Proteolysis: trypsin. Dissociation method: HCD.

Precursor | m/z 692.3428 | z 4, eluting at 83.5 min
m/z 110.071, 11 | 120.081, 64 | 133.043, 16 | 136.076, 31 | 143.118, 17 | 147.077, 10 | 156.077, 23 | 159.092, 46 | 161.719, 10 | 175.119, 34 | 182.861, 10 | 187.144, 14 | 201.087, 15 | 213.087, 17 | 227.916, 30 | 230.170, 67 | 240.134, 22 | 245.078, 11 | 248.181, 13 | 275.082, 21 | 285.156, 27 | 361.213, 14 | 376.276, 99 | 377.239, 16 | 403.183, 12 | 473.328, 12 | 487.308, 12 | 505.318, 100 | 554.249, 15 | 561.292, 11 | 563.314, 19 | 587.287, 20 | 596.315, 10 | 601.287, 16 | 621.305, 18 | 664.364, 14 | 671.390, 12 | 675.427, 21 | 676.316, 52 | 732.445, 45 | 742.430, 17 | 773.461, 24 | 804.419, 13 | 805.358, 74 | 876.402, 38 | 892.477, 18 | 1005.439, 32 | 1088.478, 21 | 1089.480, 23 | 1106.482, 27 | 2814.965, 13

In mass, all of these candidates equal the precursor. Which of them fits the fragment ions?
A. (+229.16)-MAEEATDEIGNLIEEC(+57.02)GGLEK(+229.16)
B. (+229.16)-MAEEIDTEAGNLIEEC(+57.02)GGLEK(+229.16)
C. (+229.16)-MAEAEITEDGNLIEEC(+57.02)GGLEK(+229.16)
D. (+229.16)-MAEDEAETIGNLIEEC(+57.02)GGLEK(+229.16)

Candidate D: (+229.16)-MAEDEAETIGNLIEEC(+57.02)GGLEK(+229.16). Ion types: b and y; matched: 8 for A, 7 for B, 7 for C and 12 for D.

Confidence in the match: confident
Peak assignments:
y2 505.318
y1 376.276
b5 805.358
cleaved tag 230.170
b4 676.316
y5 732.445
b6 876.402
b7 1005.439
int(IGN) 285.156
b8 1106.482
b8-H2O iso1 1089.480
int(C(+57.02)GG) 275.082
b8-H2O 1088.478
y4 675.427
y6 892.477
Imm-C(cam) 133.043
int(AE) 201.087
b1 361.213
y2-H2O 487.308
b3 561.292
int(ED) 245.078